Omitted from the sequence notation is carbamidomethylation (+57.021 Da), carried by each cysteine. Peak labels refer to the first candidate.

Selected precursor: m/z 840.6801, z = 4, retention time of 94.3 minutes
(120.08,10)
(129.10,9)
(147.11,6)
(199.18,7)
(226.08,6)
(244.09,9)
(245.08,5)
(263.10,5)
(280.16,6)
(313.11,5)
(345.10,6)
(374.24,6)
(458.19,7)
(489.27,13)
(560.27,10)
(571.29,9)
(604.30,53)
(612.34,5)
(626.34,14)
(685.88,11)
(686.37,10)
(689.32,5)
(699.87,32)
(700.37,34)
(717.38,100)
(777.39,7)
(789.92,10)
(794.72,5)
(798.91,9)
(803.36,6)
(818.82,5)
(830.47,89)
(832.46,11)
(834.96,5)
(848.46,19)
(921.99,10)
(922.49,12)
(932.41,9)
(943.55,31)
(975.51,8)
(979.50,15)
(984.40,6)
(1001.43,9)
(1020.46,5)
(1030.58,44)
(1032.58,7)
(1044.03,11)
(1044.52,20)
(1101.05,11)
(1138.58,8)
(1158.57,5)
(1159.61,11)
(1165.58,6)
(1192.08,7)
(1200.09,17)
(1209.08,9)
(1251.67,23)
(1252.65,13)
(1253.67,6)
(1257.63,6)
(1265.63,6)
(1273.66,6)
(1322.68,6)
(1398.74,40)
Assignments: Imm-F 120.08 | y1-H2O 129.10 | y1 147.11 | internal EN-H2O 226.08 | internal EN 244.09 | internal FD 263.10 | internal DDN 345.10 | y3 374.24 | internal LDDN 458.19 | y4 489.27 | internal PTVFD 560.27 | internal FYLF 571.29 | y5 604.30 | b10(2+) 626.34 | internal PTVFDE 689.32 | b11(2+) 699.87 | b11(2+) isotope 700.37 | y6 717.38 | b19(3+) 777.39 | b13-H2O(2+) 789.92 | b13(2+) 798.91 | y7 830.47 | b14(2+) 848.46 | b15(2+) 921.99 | b15(2+) isotope 922.49 | y8 943.55 | b8 975.51 | b16(2+) 979.50 | y9 1030.58 | b17(2+) 1044.03 | b17(2+) isotope 1044.52 | b18(2+) 1101.05 | b9 1138.58 | b19(2+) 1165.58 | b20-H2O(2+) 1200.09 | b20(2+) 1209.08 | b10 1251.67 | y21-H2O(2+) 1257.63 | b21(2+) 1265.63 | y11 1273.66 | b11 1398.74
Proposed peptides:
1. LKDVDKEFYLFPTVFDENESLLLDDNIK (high)
PTMs: none; Formula: C155H235N33O50; Precursor error: +1.6 ppm; Intensity explained: 82%; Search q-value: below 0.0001

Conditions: The sample was digested using trypsin. Precursors were fragmented using HCD; instrument: Orbitrap Fusion Lumos.